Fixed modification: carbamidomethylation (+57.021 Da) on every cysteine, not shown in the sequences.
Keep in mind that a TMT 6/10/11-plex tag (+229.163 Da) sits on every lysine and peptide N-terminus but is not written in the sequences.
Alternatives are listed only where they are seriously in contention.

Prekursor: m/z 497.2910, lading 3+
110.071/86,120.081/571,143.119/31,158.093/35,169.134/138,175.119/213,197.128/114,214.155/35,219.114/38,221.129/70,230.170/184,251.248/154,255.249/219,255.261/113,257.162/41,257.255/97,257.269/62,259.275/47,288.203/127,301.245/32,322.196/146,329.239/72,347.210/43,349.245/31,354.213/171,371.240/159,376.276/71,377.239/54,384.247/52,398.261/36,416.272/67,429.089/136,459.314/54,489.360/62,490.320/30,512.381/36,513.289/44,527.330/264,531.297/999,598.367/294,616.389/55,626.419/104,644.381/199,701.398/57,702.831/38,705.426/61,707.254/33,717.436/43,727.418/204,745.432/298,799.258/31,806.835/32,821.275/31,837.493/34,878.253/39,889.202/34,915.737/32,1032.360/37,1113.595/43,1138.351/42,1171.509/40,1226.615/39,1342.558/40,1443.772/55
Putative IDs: {"VSDITFAGVPVR": "secure, 99%"}
Modified residues: only the fixed ones; Formula: C65[13C]4H113N16[15N]O19; Monoisotopic mass: 1488.8503 Da; Precursor error: +0.6 ppm; Intensity explained: 62%; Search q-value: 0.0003; Source protein: Neutral cholesterol ester hydrolase 1 (A0A3Q2DBA8); Location: 92-103; Measured neutral mass: 1488.851 Da; Stretches of unproven order: G8-V9, P10-V11
Annotated peaks: 120.081: imm. F, 158.093: y_1-NH3, 169.134: internal VP-CO, 175.119: y_1, 197.128: internal VP, 219.114: internal FA, 230.170: whole tag, 257.162: y_2-NH3, 301.245: a_1, 329.239: b_1, 354.213: y_3-NH3, 371.240: y_3, 398.261: b_2-H2O, 416.272: b_2, 513.289: b_3-H2O, 527.330: y_5, 531.297: b_3, 598.367: y_6, 616.389: a_4, 644.381: b_4, 717.436: a_5, 727.418: b_5-H2O, 745.432: b_5

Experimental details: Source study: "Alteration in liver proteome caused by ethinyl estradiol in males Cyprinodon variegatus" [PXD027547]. Derived from Cyprinodon variegatus. Recorded for this sample: run type: fraction series; material: liver; sex: male; TMT mix: 5 ethinyl estradiol 100 ng/L pools and 5 solvent control (DMSO) pools; time: 7 days exposure. Protease: trypsin. Spectra were acquired on LTQ Orbitrap Elite.